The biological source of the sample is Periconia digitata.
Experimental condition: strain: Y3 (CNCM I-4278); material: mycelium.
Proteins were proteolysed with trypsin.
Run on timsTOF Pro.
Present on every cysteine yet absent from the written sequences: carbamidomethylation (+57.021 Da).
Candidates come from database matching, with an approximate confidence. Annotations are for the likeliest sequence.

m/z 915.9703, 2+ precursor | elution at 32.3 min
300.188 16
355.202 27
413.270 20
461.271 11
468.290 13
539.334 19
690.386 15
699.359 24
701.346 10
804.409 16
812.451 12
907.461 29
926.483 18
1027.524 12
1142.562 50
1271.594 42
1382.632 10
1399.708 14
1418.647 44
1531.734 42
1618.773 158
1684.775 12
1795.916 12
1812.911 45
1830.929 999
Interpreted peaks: 355.202 -> y(3); 468.290 -> y(4); 539.334 -> y(5); 699.359 -> y(6); 812.451 -> y(7); 926.483 -> y(8); 1027.524 -> y(9); 1142.562 -> y(10); 1271.594 -> y(11); 1418.647 -> y(12); 1531.734 -> y(13); 1618.773 -> y(14); 300.188 -> b(3); 413.270 -> b(4); 804.409 -> b(7); 907.461 -> p-NH3++; 1830.929 -> p
Potential peptides:
#1 LVSLFEDTNLCAIHAK, probability 99%
Formula: C81H131N21O25S | Monoisotopic mass: 1829.9346 Da | Precursor error: -4.7 ppm | Share of listed intensity explained: 92% | Bond coverage: 12 of 15 | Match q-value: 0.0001 | From protein: Histone H3 (PDIGIT_LOCUS8079, A0A9W4UFY5) | Protein positions: 101-116 | Measured neutral mass: 1829.926 Da